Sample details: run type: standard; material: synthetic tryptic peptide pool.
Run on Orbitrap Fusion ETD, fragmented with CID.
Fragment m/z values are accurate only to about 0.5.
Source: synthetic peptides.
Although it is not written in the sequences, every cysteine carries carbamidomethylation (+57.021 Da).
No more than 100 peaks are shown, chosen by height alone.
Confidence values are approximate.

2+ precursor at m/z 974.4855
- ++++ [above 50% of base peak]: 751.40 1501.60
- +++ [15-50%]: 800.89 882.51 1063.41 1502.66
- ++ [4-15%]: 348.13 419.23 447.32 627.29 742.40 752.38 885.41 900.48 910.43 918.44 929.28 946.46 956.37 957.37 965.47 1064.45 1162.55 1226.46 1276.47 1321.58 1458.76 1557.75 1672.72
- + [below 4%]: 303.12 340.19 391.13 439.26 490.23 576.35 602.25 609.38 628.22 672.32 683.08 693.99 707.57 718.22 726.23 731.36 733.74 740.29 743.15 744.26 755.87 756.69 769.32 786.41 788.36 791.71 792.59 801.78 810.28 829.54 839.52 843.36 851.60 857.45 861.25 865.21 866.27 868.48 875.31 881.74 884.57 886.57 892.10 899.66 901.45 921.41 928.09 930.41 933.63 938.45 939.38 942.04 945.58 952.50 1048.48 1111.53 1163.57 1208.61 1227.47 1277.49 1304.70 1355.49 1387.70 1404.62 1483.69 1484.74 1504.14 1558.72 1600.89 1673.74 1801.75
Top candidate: AIYVPQNVYCIHVDEK, almost certain, 99%
Mods: only the fixed ones
Monoisotopic mass: 1946.9560 Da
Error: +0.2 ppm
Explained intensity: 74%
Neutral mass: 1946.956 Da
Annotation: 391.13 [y3 +DEK]; 490.23 [y4 +V]; 627.29 [y5 +H]; 740.29 [y6 +I]; 900.48 [y7 +C]; 1063.41 [y8 +Y]; 1162.55 [y9 +V]; 1276.47 [y10 +N]; 1501.60 [y12 +PQ]; 751.40 [y12^2+]; 800.89 [y13^2+ +V]; 882.51 [y14^2+ +Y]; 348.13 [b3 +AIY]; 447.32 [b4 +V]; 786.41 [b7 +PQN]; 885.41 [b8 +V]; 1321.58 [b11 +YCI]; 1458.76 [b12 +H]; 1557.75 [b13 +V]; 1672.72 [b14 +D]; 1483.69 [y12-H2O]; 742.40 [y12-H2O^2+]; 868.48 [b8-NH3]; 419.23 [a4]; 965.47 [parent-H2O^2+]; 628.22 [y5 M+1]; 886.57 [b8 M+1]; 901.45 [y7 M+1]; 1064.45 [y8 M+1]; 1163.57 [y9 M+1]; 1277.49 [y10 M+1]; 1484.74 [y12-H2O M+1]; 1502.66 [y12 M+1]; 1558.72 [b13 M+1]; 1673.74 [b14 M+1]